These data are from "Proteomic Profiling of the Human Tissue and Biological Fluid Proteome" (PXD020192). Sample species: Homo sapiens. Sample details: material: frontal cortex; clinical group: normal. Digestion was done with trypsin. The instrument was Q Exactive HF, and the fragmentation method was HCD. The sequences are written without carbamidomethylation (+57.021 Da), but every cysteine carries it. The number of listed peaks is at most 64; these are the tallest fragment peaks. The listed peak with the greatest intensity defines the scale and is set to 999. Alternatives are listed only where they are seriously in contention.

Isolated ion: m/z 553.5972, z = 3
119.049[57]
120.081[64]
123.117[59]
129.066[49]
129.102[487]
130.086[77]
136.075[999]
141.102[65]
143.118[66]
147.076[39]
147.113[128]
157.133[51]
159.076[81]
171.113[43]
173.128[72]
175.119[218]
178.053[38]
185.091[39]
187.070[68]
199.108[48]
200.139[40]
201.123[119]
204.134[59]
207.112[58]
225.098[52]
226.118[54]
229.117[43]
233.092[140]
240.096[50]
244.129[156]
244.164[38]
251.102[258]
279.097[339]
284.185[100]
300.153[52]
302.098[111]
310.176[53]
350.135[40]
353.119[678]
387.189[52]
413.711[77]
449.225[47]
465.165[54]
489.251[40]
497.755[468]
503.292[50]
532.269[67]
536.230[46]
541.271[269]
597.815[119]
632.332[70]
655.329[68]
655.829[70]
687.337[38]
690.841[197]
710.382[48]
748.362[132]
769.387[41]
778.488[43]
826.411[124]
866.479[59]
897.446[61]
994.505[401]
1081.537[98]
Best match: YDADLSPAGHEEAKR - very high, 99%
Modifications: none
Elemental formula: C70H107N21O26
Error: +0.1 ppm
Measured neutral mass: 1657.770 Da
What each peak is:
119.049[57] (?)
120.081[64] (?)
123.117[59] (?)
129.066[49] (int. AG)
129.102[487] (?)
130.086[77] (?)
136.075[999] (Y immonium)
141.102[65] (?)
143.118[66] (?)
147.076[39] (?)
147.113[128] (?)
157.133[51] (?)
159.076[81] (int. DA-CO)
171.113[43] (?)
173.128[72] (int. LS-CO)
175.119[218] (y1)
178.053[38] (?)
185.091[39] (int. SP)
187.070[68] (int. DA)
199.108[48] (?)
200.139[40] (int. AK)
201.123[119] (int. LS)
204.134[59] (?)
207.112[58] (?)
225.098[52] (?)
226.118[54] (int. PAG)
229.117[43] (int. DL)
233.092[140] (?)
240.096[50] (?)
244.129[156] (?)
244.164[38] (?)
251.102[258] (a2)
279.097[339] (b2)
284.185[100] (?)
300.153[52] (int. ADL)
302.098[111] (int. DAD)
310.176[53] (?)
350.135[40] (b3)
353.119[678] (?)
387.189[52] (int. ADLS)
413.711[77] (y7(2+))
449.225[47] (y8(2+))
465.165[54] (b4)
489.251[40] (y9-NH3(2+))
497.755[468] (y9(2+))
503.292[50] (y4)
532.269[67] (y10-H2O(2+))
536.230[46] (?)
541.271[269] (y10(2+))
597.815[119] (y11(2+))
632.332[70] (y5)
655.329[68] (y12(2+))
655.829[70] (y12(2+) 13C)
687.337[38] (?)
690.841[197] (y13(2+))
710.382[48] (?)
748.362[132] (y14(2+))
769.387[41] (y6)
778.488[43] (?)
826.411[124] (y7)
866.479[59] (?)
897.446[61] (y8)
994.505[401] (y9)
1081.537[98] (y10)